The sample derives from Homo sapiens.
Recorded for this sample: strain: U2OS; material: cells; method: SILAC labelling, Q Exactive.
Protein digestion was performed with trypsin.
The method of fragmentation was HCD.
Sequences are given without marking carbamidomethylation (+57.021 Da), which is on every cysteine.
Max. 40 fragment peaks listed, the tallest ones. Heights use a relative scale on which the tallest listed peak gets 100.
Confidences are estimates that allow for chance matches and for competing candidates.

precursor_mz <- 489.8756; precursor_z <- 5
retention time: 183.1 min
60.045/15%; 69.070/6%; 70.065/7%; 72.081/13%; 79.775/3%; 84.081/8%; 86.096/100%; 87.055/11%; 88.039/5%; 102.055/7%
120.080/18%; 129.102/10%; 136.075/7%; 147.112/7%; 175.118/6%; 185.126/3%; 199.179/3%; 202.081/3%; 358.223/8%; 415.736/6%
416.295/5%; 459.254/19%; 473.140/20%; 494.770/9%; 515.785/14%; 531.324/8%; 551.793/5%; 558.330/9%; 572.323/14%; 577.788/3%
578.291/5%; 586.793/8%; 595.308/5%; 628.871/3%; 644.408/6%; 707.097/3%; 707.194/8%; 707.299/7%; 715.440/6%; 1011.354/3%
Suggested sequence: NKEIFLRELISNASDALDKIR [99%]
Elemental formula: C107H181N31O34
Monoisotopic mass: 2444.3387 Da
Explained intensity: 72%
Order taken from the database: N1-E8, K19-I20
Fragment matches: imm S at 60.045 | imm K-NH3 at 84.081 | imm L/I at 86.096 | a1 at 87.055 | imm D at 88.039 | imm E at 102.055 | imm F at 120.080 | y1 at 175.118 | int AL at 185.126 | int SN at 202.081 | y6(2+) at 358.223 | y7(2+) at 415.736 | y3 at 416.295 | y8(2+) at 459.254 | y9(2+) at 494.770 | b8(2+) at 515.785 | y4 at 531.324 | y10(2+) at 551.793 | b9(2+) at 572.323 | y11-NH3(2+) at 586.793 | y11(2+) at 595.308 | b10(2+) at 628.871 | y5 at 644.408 | y6 at 715.440